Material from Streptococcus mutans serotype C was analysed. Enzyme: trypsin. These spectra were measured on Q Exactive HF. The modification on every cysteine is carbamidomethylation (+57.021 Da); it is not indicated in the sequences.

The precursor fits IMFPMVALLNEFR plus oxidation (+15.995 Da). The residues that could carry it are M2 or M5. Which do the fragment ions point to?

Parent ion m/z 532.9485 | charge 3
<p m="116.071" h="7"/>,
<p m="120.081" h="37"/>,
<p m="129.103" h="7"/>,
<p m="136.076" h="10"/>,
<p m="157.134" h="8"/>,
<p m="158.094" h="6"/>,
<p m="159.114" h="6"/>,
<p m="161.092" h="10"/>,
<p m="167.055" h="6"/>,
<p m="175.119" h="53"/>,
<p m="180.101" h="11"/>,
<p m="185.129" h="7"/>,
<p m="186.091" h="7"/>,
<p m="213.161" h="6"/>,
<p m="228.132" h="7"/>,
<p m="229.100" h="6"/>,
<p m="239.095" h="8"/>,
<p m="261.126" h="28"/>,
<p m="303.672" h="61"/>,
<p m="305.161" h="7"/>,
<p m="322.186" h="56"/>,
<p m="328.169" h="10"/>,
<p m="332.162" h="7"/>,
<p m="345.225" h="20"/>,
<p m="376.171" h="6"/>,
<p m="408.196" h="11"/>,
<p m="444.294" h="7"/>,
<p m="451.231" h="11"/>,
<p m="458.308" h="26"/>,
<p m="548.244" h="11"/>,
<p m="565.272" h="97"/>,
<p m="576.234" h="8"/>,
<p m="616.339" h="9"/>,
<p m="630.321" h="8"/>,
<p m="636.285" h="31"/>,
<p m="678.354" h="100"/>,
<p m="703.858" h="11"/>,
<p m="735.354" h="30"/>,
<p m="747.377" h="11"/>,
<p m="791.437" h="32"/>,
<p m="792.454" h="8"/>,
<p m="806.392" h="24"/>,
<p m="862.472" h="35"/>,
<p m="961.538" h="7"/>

The modification sits at M2, so the peptide is IM(+15.99)FPMVALLNEFR. M2 fits b2 at 261.126 and b3 at 408.196; the alternative, M5, fails to.

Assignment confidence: 99%
Ions assigned: y5 = 678.35; y4 = 565.27; y2 = 322.19; y1 = 175.12; F immonium = 120.08; y7 = 862.47; y6 = 791.44; b5 = 636.29; b6 = 735.35; b2 = 261.13; b7 = 806.39; b3 = 408.20; y3 = 451.23; y4-NH3 = 548.24; internal PMV = 328.17; internal AL-CO = 157.13; y8 = 961.54; internal LN = 228.13; internal AL = 185.13; y2-NH3 = 305.16; internal PM = 229.10; y1-NH3 = 158.09